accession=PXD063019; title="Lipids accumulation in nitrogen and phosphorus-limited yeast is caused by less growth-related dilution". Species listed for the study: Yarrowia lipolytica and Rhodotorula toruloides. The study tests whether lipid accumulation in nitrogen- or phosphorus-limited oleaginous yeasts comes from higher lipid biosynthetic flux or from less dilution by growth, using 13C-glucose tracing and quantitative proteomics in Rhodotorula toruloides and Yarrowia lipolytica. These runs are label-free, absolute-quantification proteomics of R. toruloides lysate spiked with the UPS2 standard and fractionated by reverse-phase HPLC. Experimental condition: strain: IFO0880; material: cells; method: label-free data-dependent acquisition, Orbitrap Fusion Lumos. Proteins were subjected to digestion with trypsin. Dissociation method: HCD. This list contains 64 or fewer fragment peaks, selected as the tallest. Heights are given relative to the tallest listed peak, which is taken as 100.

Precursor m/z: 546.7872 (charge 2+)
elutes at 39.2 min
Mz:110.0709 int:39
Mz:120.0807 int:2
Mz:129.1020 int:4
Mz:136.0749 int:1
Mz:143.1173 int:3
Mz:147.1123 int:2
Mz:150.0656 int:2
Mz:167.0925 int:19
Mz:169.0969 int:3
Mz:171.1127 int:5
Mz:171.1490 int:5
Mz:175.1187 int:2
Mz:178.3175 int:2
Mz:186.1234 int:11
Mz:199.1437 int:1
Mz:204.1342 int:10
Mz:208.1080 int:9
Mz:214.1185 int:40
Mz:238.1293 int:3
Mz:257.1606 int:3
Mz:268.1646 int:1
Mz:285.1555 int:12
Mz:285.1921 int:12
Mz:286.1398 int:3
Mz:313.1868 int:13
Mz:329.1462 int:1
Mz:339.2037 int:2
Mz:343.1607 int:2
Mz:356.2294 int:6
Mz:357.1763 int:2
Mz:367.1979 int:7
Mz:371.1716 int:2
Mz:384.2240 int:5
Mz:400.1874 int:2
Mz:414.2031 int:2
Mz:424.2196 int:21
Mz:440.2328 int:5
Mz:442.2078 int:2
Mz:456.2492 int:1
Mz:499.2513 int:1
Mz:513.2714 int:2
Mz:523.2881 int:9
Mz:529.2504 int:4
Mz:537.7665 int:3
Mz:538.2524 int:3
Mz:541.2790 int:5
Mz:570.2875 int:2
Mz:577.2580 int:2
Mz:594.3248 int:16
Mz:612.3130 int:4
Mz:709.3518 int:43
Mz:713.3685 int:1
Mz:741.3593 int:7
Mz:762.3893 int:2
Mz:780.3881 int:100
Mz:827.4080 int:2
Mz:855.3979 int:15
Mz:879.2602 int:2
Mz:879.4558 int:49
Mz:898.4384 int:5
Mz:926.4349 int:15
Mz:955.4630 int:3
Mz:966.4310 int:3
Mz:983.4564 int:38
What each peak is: y1 = 147.1123, y2 = 204.1342, y3 = 367.1979, y4 = 424.2196, y5 = 523.2881, y6 = 594.3248, y7 = 709.3518, y8 = 780.3881, y9 = 879.4558, y9^2 = 440.2328, b3 = 214.1185, b4 = 313.1868, b5 = 384.2240, b6 = 499.2513, b7 = 570.2875, y1-H2O = 129.1020, a3 = 186.1234, a4 = 285.1921, a5 = 356.2294, internal VA-CO = 143.1173, internal VA = 171.1127, internal VV-CO = 171.1490, internal VV = 199.1437, internal VAD = 286.1398, internal DAVG = 343.1607, internal VADA = 357.1763, imm. Y = 136.0749
Call: GGVVADAVGYGK, secure, 99%
PTMs: none; Precursor error: -1.2 ppm; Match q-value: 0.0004; Observed mass: 1091.560 Da